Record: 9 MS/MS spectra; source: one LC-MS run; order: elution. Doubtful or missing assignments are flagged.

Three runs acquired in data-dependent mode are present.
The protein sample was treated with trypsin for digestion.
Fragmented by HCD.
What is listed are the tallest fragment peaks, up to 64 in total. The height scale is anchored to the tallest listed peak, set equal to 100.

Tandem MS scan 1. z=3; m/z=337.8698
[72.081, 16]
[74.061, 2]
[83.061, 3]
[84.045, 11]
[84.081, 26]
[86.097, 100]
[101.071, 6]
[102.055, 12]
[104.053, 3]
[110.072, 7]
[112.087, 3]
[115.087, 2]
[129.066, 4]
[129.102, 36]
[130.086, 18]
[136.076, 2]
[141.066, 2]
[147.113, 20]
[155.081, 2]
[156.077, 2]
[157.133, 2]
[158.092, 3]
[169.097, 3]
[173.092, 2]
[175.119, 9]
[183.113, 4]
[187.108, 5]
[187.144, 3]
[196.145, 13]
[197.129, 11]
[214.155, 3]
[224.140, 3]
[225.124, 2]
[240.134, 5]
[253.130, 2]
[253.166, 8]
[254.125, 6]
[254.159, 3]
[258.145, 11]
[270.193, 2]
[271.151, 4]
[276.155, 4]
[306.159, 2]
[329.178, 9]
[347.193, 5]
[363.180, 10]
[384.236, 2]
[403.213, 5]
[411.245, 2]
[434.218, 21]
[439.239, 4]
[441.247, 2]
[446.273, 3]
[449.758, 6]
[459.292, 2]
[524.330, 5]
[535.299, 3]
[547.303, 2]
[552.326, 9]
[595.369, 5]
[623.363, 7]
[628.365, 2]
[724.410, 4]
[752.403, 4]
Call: LNRPALAEK
Reliability: 99%
Competing matches: none close
Modified residues: none
Elemental formula: C44H78N14O13
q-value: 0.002
Specificity: one end was not made by the enzyme
Order taken from the database: N2-R3, P4-A5
Peaks accounted for:
mz,ion
74.061,y1++
84.045,E-H2O immonium
84.081,K-NH3 immonium
86.097,L/I immonium
102.055,E immonium
112.087,R-NH3 immonium
129.102,y1-H2O
130.086,y1-NH3
147.113,y1
258.145,y2-H2O
276.155,y2
329.178,y3-H2O
347.193,y3
384.236,b3
439.239,int. NRPA
441.247,y8-NH3++
449.758,y8++
524.330,a5
535.299,b5-NH3
552.326,b5
628.365,y6

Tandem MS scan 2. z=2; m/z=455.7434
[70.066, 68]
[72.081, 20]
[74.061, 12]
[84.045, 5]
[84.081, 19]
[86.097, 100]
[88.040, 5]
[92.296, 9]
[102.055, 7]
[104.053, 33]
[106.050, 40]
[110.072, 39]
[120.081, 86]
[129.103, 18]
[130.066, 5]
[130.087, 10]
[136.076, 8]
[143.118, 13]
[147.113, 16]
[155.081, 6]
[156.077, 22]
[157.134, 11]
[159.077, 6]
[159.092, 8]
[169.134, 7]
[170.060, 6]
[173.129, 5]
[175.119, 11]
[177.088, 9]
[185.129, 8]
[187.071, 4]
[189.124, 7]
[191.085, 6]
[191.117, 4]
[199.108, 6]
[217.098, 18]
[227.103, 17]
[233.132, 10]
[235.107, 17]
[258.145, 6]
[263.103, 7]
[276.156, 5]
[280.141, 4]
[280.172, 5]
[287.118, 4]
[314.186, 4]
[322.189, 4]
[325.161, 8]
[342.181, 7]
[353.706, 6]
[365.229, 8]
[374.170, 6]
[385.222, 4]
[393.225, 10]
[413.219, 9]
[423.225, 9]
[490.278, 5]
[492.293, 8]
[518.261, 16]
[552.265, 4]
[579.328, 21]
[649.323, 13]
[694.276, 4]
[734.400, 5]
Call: LAAHPPFAS
Reliability: 60%
Competing matches: none close
Peaks accounted for:
mz,ion
70.066,P immonium
86.097,L/I immonium
88.040,y1-H2O
106.050,y1
110.072,H immonium
120.081,F immonium
157.134,a2
159.077,y2-H2O
177.088,y2
185.129,b2
280.141,int. AAH
342.181,int. PPF
365.229,a4
393.225,b4
413.219,int. PPFA
490.278,b5
518.261,y5
734.400,b7

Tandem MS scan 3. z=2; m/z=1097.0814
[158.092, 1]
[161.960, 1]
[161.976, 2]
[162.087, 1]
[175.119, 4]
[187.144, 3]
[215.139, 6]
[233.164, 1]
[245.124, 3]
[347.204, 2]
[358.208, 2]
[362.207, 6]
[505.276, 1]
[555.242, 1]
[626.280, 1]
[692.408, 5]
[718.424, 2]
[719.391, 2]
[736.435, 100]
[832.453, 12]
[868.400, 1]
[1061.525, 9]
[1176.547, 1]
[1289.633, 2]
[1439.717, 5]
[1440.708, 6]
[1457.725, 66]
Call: unidentified

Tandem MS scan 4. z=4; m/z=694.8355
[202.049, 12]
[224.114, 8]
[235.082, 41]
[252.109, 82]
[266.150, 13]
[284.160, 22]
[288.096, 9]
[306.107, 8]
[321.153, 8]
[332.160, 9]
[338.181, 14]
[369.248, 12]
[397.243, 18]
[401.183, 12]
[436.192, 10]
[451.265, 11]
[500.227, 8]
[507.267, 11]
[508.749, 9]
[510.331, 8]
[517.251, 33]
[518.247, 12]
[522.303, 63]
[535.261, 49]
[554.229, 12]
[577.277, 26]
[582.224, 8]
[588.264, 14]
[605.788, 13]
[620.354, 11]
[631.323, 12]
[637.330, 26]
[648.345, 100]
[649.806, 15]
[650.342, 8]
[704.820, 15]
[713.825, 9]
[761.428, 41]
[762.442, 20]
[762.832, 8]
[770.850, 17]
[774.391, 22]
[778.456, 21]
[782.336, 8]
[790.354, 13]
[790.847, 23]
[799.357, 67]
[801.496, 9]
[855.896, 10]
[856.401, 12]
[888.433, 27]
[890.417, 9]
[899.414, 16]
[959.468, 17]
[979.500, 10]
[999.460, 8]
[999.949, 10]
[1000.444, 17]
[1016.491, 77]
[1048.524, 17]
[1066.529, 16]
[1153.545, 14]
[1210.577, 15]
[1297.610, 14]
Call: NHPSVIIW(+31.99)SLGNESGHGANHDALYR
Reliability: 90%
Competing matches: none close
Modified residues: dioxidation on W8
Elemental formula: C120H178N38O39
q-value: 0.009
Order taken from the database: N1-H2, P3-S4, Y24-R25
Peaks accounted for:
mz,ion
224.114,a2
235.082,b2-NH3
252.109,b2
266.150,int. PSV-H2O
284.160,int. PSV
288.096,int. W(+31.99)S-H2O
306.107,int. W(+31.99)S
321.153,y2-NH3
332.160,int. IW(+31.99)
338.181,y2
397.243,int. PSVI
436.192,b4
451.265,y3
507.267,a5
508.749,y9++
510.331,int. PSVII
517.251,b5-H2O
522.303,y4
535.261,b5
577.277,y10++
605.788,y11++
620.354,a6
631.323,b6-NH3
637.330,y5
648.345,b6
704.820,y13-H2O++
713.825,y13++
761.428,b7
770.850,y14++
774.391,y6
790.354,y15-H2O++
790.847,y15-NH3++
799.357,y15++
855.896,y16++
856.401,y16++ 13C
888.433,y7
890.417,y17-H2O++
899.414,y17++
959.468,y8
979.500,b8
999.460,y9-NH3
1016.491,y9
1048.524,b9-H2O
1066.529,b9
1153.545,y10
1210.577,y11
1297.610,y12

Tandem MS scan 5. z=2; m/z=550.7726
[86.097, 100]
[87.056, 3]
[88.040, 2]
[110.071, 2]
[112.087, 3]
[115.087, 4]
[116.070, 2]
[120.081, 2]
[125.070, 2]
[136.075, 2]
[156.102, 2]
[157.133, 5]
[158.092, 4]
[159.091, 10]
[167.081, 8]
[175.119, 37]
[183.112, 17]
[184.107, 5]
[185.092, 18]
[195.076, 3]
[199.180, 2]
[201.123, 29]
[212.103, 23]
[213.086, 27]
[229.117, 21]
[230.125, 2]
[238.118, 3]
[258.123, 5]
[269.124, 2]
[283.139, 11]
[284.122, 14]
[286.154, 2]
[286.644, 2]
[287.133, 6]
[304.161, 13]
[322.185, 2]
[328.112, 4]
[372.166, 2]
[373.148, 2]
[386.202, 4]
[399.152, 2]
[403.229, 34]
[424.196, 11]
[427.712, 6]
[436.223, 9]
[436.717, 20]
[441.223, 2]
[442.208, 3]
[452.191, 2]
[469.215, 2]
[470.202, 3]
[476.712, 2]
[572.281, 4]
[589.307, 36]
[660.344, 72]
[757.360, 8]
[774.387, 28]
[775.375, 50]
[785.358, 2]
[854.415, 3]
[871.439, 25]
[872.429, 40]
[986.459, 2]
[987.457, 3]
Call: IDPN(+0.98)AWVER
Reliability: 95%
Competing matches: none close
Modified residues: deamidation on N4
Elemental formula: C49H73N13O16
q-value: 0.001
Order taken from the database: none
Peaks accounted for:
mz,ion
86.097,L/I immonium
88.040,D immonium
112.087,R-NH3 immonium
158.092,y1-NH3
159.091,W immonium
175.119,y1
185.092,int. DP-CO
201.123,a2
213.086,int. DP
229.117,b2
258.123,int. AW
284.122,int. PN(+0.98)A
286.154,int. WV
286.644,y4-NH3++
287.133,y2-NH3
304.161,y2
328.112,int. DPN(+0.98)
373.148,int. N(+0.98)AW
386.202,y3-NH3
399.152,int. DPN(+0.98)A
403.229,y3
427.712,y7-H2O++
436.717,y7++
470.202,int. PN(+0.98)AW
572.281,y4-NH3
589.307,y4
660.344,y5
757.360,y6-H2O
775.375,y6
854.415,y7-H2O
872.429,y7
987.457,y8

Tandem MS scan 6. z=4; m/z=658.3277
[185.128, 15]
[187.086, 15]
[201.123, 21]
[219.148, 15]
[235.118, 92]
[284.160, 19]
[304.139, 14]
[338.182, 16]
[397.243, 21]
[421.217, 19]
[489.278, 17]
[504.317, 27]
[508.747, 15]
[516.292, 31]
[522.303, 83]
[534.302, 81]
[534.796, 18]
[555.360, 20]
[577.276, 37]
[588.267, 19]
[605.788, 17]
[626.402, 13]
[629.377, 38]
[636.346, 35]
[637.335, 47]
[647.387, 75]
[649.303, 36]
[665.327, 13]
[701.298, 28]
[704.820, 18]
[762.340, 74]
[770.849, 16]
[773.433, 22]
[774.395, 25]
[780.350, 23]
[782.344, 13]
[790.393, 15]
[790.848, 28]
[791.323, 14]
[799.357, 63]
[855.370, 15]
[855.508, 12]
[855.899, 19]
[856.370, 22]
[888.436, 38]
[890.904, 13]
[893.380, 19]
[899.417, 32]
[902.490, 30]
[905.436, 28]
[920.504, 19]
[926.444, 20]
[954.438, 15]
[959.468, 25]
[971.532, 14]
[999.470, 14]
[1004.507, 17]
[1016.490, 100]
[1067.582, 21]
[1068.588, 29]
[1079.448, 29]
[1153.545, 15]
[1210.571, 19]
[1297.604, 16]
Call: HPSVIIWSLGNESGHGANHDALYR
Reliability: 99%
Competing matches: none close
Modified residues: none
Elemental formula: C116H172N36O35
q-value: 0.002
Specificity: one end was not made by the enzyme
Order taken from the database: H1-P2, S3-V4, N11-E12, A21-L22, Y23-R24
Peaks accounted for:
mz,ion
185.128,int. AL
201.123,int. SL
235.118,b2
284.160,int. PSV
304.139,b3-H2O
338.182,y2
397.243,int. PSVI
421.217,b4
508.747,y9++
516.292,b5-H2O
522.303,y4
534.302,b5
577.276,y10++
605.788,y11++
629.377,b6-H2O
637.335,y5
647.387,b6
649.303,y12++
665.327,b19+++
704.820,y13-H2O++
762.340,y14-NH3++
770.849,y14++
774.395,y6
790.848,y15-NH3++
799.357,y15++
855.899,y16++
888.436,y7
890.904,y17-NH3++
899.417,y17++
902.490,b8-H2O
920.504,b8
959.468,y8
999.470,y9-NH3
1016.490,y9
1153.545,y10
1210.571,y11
1297.604,y12

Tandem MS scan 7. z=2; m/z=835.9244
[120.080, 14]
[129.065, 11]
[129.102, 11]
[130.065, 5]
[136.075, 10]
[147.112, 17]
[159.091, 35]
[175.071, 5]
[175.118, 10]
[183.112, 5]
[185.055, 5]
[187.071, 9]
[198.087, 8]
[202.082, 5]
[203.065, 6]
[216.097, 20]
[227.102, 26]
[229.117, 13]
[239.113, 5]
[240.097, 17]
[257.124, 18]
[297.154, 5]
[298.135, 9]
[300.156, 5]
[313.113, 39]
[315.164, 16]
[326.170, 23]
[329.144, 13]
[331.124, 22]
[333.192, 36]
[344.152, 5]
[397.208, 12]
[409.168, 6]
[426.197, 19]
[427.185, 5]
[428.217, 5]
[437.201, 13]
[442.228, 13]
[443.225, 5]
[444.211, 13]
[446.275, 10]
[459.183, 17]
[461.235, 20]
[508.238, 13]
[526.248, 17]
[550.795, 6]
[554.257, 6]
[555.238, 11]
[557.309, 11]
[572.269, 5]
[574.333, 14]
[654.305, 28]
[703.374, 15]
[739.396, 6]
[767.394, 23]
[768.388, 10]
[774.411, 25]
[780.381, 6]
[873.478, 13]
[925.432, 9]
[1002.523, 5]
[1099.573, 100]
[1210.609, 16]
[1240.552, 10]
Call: LN(+0.98)SQQPEVAEQLWK
Reliability: 95%
Competing matches: none close
Modified residues: deamidation on N2
Elemental formula: C74H115N19O25
Order taken from the database: L1-N2, S3-Q4
Peaks accounted for:
mz,ion
129.102,y1-H2O
147.112,y1
159.091,W immonium
175.071,int. N(+0.98)S-CO
185.055,int. N(+0.98)S-H2O
198.087,int. SQ-H2O
203.065,int. N(+0.98)S
216.097,int. SQ
227.102,int. PE
229.117,b2
257.124,int. QQ
298.135,b3-H2O
300.156,int. EVA
313.113,int. N(+0.98)SQ-H2O
326.170,int. PEV
329.144,int. AEQ
331.124,int. N(+0.98)SQ
333.192,y2
344.152,int. SQQ
397.208,int. PEVA
426.197,b4-H2O
427.185,b4-NH3
442.228,int. AEQL
444.211,b4
446.275,y3
459.183,int. N(+0.98)SQQ
526.248,int. PEVAE
554.257,b5-H2O
555.238,b5-NH3
557.309,y4-NH3
572.269,b5
574.333,y4
654.305,int. PEVAEQ
703.374,y5
774.411,y6
873.478,y7
1002.523,y8
1099.573,y9
1210.609,y10-NH3

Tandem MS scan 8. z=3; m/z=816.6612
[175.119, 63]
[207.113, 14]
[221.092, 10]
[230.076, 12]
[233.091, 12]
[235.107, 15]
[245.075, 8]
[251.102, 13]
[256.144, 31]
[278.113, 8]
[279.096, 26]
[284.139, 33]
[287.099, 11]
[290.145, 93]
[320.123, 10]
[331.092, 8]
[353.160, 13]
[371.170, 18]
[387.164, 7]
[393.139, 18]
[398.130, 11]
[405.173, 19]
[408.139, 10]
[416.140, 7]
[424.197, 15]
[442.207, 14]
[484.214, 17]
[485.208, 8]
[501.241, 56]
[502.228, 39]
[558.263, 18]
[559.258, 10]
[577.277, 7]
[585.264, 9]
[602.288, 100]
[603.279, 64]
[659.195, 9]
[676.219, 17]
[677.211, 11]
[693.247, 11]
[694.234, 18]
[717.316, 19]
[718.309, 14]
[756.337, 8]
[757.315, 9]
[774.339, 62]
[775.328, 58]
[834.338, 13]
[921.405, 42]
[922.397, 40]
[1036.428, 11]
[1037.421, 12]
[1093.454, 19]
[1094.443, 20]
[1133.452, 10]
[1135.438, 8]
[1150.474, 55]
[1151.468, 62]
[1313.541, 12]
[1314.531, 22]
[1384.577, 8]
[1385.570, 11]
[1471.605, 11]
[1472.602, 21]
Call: YDEN(+0.98)GNPWSAYGGDFGDTPNDR
Reliability: 80%
Competing matches: YDENGN(+0.98)PWSAYGGDFGDTPNDR, probability 20%
Peaks accounted for (best match):
mz,ion
175.119,y1
207.113,int. AY-CO
221.092,int. YG
230.076,int. ND
235.107,int. AY
245.075,int. DE
251.102,a2
256.144,int. PW-CO
278.113,int. YGG
279.096,b2
284.139,int. PW
287.099,int. N(+0.98)GN
290.145,y2
320.123,int. GDF
353.160,int. PWS-H2O
371.170,int. PWS
387.164,y3-NH3
393.139,int. YGGD
408.139,b3
416.140,int. EN(+0.98)GN
442.207,int. PWSA
484.214,y4-NH3
501.241,y4
585.264,y5-NH3
602.288,y5
676.219,b6-H2O
677.211,b6-NH3
694.234,b6
717.316,y6
757.315,y7-NH3
774.339,y7
921.405,y8
1036.428,y9
1093.454,y10
1133.452,y11-NH3
1135.438,b10
1150.474,y11
1151.468,y11 13C
1313.541,y12
1384.577,y13
1385.570,y13 13C
1471.605,y14

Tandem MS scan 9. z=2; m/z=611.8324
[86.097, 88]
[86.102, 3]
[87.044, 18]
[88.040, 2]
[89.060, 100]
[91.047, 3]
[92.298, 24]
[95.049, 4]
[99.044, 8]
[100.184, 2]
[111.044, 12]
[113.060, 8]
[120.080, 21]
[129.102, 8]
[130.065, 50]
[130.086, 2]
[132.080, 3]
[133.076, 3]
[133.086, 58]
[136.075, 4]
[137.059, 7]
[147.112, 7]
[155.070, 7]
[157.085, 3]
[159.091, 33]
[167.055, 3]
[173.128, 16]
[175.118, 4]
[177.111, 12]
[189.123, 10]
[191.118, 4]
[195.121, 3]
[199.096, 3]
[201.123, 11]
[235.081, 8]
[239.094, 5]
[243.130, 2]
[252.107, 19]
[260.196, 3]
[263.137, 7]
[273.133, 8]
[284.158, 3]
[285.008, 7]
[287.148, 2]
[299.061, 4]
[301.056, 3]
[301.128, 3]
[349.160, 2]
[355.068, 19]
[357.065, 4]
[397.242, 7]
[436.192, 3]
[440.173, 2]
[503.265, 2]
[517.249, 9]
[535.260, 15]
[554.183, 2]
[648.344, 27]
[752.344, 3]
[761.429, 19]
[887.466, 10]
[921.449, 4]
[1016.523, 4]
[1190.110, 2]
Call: NHPSVIIWSLG
Reliability: 99%
Competing matches: none close
Modified residues: none
Elemental formula: C57H87N15O15
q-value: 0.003
Specificity: one end was not made by the enzyme
Order taken from the database: N1-H2, W8-S9, L10-G11
Peaks accounted for:
mz,ion
86.097,L/I immonium
159.091,W immonium
189.123,y2
235.081,b2-NH3
252.107,b2
284.158,int. PSV
349.160,b3
397.242,int. PSVI
436.192,b4
517.249,b5-H2O
535.260,b5
648.344,b6
761.429,b7
1016.523,b9-H2O